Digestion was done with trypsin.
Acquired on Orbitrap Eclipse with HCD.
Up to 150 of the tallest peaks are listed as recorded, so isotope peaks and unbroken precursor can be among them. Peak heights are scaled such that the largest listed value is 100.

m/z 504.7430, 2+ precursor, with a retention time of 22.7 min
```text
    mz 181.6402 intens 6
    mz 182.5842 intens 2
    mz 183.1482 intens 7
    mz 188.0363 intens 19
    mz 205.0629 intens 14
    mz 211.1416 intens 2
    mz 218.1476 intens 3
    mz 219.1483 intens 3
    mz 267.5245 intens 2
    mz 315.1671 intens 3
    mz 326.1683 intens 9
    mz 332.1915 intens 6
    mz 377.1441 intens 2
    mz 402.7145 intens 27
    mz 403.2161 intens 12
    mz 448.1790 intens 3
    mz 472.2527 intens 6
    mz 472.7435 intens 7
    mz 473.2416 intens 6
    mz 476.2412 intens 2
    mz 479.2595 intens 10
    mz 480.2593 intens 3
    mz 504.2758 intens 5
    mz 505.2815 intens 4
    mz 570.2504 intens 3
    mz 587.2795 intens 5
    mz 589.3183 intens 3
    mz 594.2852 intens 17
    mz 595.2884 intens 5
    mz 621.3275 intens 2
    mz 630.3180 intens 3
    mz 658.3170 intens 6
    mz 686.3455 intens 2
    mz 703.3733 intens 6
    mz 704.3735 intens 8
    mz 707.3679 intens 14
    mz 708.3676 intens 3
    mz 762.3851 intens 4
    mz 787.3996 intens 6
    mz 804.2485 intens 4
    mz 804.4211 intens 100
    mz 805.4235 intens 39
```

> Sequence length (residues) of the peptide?
9 residues long.

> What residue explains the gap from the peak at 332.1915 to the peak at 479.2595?
A gap of 147.0680 fits phenylalanine (F), residue mass 147.0684.

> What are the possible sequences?
GM[+15.9949]PLDFNAK, confident, 99%

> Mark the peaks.
- 183.1482: int(PL-CO)
- 205.0629: b2
- 211.1416: int(PL)
- 218.1476: y2
- 315.1671: y3-NH3
- 326.1683: int(PLD)
- 332.1915: y3
- 377.1441: int(DFN)
- 402.7145: y7++
- 403.2161: y7++ M+1
- 448.1790: int(DFNA)
- 472.7435: p-CH4SO++
- 473.2416: p-CH4SO++ M+1
- 479.2595: y4
- 480.2593: y4 M+1
- 587.2795: int(PLDFN)
- 594.2852: y5
- 595.2884: y5 M+1
- 658.3170: int(PLDFNA)
- 707.3679: y6
- 708.3676: y6 M+1
- 787.3996: y7-NH3
- 804.4211: y7
- 805.4235: y7 M+1

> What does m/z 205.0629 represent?
Identity of m/z 205.0629: b2 - the first 2 residues (GM), charge 1+.

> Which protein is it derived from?
Vacuolar protein sorting/targeting protein VPS10 (PEP1, P32319), residues 827 to 835.